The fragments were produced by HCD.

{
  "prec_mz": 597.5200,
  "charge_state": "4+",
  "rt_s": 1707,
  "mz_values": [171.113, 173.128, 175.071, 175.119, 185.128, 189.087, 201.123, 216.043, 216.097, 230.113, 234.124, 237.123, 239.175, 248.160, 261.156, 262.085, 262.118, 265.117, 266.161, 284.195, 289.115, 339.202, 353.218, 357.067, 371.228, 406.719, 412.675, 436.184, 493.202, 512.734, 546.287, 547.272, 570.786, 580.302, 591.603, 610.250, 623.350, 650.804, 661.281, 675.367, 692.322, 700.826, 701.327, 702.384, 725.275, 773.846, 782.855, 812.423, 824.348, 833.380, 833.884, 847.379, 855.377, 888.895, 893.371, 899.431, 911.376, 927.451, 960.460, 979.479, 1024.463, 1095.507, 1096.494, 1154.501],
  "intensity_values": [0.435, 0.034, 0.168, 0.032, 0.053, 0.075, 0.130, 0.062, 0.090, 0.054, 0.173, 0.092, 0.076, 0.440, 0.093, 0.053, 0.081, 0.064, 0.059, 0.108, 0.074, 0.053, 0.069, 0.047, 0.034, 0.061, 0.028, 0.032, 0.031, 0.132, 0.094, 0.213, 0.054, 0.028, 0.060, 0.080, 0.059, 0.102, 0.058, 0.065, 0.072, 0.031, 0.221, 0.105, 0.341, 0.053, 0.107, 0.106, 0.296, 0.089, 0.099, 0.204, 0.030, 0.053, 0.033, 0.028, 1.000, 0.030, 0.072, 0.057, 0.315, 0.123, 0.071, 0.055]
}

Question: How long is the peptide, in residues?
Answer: The peptide is 21 residues long.

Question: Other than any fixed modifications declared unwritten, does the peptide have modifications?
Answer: Yes, specifically carbamidomethylation on C11 and deamidation on N19.

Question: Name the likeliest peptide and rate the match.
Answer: SSNFGTQTYTC[+57.0215]NVDHKPSN[+0.9840]TK (confident)

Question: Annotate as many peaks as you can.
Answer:
175.071: b2
248.160: y2
289.115: b3
406.719: y7(2+)
436.184: b4
493.202: b5
547.272: y5
570.786: y10(2+)
650.804: y11(2+)
675.367: y6
692.322: y12-H2O(2+)
701.327: y12(2+)
773.846: y13-H2O(2+)
782.855: y13(2+)
812.423: y7
833.380: y14(2+)
833.884: y14(2+) iso1
888.895: y15-NH3(2+)
927.451: y8